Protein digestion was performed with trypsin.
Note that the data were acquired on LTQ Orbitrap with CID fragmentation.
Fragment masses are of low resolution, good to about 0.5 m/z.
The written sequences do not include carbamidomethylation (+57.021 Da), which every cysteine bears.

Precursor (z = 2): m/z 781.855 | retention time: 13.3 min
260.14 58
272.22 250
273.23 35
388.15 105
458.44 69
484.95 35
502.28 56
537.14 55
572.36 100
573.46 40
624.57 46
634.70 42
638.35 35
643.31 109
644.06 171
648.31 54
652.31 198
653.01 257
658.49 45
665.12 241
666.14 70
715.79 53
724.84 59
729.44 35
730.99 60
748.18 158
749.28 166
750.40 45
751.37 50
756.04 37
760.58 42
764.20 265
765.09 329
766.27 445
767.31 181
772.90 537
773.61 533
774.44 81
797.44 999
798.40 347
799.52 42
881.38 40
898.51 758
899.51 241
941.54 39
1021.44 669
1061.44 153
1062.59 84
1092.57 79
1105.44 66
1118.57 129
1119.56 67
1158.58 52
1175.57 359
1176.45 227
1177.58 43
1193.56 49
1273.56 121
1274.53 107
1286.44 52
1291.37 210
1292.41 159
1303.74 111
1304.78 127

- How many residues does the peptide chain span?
  14 residues long.

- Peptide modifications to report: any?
  No modification to report.

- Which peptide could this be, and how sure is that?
  CVQGGYTPQNGEPR - 0.99

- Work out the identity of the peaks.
  260.14 -> b2, 272.22 -> y2, 388.15 -> b3, 458.44 -> y4, 502.28 -> b5, 572.36 -> y5, 573.46 -> y5 M+1, 643.31 -> y12-H2O²⁺, 648.31 -> b6-NH3, 652.31 -> y12²⁺, 749.28 -> b7-NH3, 750.40 -> b7-NH3 M+1, 766.27 -> b7, 767.31 -> b7 M+1, 772.90 -> parent-H2O²⁺, 797.44 -> y7, 798.40 -> y7 M+1, 881.38 -> y8-NH3, 898.51 -> y8, 899.51 -> y8 M+1, 1061.44 -> y9, 1062.59 -> y9 M+1, 1105.44 -> b10, 1118.57 -> y10, 1119.56 -> y10 M+1, 1158.58 -> y11-NH3, 1175.57 -> y11, 1176.45 -> y11 M+1, 1273.56 -> b12-H2O, 1303.74 -> y12

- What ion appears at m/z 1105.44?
  What appears at m/z 1105.44 is b10, namely the first 10 residues (CVQGGYTPQN), charge 1+.